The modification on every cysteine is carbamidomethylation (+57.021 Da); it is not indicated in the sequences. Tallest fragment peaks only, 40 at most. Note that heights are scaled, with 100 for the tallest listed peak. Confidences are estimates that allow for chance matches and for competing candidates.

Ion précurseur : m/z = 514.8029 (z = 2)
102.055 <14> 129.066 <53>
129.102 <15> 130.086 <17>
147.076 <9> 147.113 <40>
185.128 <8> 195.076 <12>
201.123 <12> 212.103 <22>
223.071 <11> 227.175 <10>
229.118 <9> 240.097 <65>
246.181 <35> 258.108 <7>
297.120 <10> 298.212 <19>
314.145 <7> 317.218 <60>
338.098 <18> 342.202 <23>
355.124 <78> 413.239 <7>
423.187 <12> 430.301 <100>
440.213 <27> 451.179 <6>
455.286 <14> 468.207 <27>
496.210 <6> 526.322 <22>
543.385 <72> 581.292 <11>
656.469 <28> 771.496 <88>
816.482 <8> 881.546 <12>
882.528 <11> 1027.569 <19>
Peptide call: EQDLILAVK
Posterior probability: 99%
Modifications: none
Elemental formula: C46H81N11O15
Precursor mass error: -0.1 ppm
Explained intensity: 76%
Backbone bonds with an ion: 7 of 8
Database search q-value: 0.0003
Order not shown by the fragments: E1-Q2
Fragment assignments: y(1) +K = 147.113, y(2) +V = 246.181, y(3) +A = 317.218, y(4) +L = 430.301, y(5) +I = 543.385, y(6) +L = 656.469, y(7) +D = 771.496, b(2) +EQ = 258.108, y(1)-H2O = 129.102, y(1)-NH3 = 130.086, y(8)-H2O = 881.546, y(8)-NH3 = 882.528, b(2)-H2O = 240.097, b(3)-H2O = 355.124, b(4)-H2O = 468.207, b(5)-H2O = 581.292, a(1) = 102.055, internal-LA = 185.128, internal-DL-CO = 201.123, internal-LI = 227.175, internal-DL = 229.118, internal-ILA = 298.212, internal-DLI = 342.202, internal-DLIL = 455.286

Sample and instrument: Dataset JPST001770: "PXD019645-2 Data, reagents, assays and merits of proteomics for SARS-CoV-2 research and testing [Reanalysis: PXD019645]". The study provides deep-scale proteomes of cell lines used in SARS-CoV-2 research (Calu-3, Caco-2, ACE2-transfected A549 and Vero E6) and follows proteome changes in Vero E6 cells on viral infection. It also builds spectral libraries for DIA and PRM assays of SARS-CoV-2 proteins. The proteins were cleaved with trypsin. The mass spectrometer used for acquisition was Orbitrap Fusion Lumos.